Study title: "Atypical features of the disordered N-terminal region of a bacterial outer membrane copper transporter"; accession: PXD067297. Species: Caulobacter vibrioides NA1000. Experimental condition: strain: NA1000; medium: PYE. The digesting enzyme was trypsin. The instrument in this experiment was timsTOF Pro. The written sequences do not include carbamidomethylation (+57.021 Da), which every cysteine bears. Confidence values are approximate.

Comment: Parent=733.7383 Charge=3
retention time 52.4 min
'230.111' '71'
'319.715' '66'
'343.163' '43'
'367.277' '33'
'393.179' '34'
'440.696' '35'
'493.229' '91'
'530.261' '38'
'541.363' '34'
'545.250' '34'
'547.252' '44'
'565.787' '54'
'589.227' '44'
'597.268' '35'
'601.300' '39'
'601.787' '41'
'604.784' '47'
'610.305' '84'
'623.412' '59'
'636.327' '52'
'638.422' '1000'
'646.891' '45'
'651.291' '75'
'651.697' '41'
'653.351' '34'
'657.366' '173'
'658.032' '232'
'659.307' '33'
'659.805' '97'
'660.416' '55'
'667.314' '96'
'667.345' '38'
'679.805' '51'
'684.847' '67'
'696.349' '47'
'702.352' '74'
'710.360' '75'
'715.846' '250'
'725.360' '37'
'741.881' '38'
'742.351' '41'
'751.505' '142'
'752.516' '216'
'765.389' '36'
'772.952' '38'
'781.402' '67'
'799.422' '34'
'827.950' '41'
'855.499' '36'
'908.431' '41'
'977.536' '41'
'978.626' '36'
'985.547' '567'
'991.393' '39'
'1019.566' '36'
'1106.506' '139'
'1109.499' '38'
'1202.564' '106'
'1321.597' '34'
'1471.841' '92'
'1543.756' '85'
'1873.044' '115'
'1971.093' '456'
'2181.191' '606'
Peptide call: QTPTTQAGSVDLNLIPPALIK with a sodium ion in place of a proton (+21.982 Da); the site is not settled (0.40)
Precursor neutral mass: 2198.193 Da
Labelled peaks: 638.422 = y_6 | 985.547 = y_19++ | 657.366 = y_19+++ | 751.505 = y_7 | 1873.044 = y_18 | 1471.841 = y_14 | 1543.756 = b_15-H2O | 230.111 = b_2 | 319.715 = y_6++ | 978.626 = y_9 | 541.363 = y_5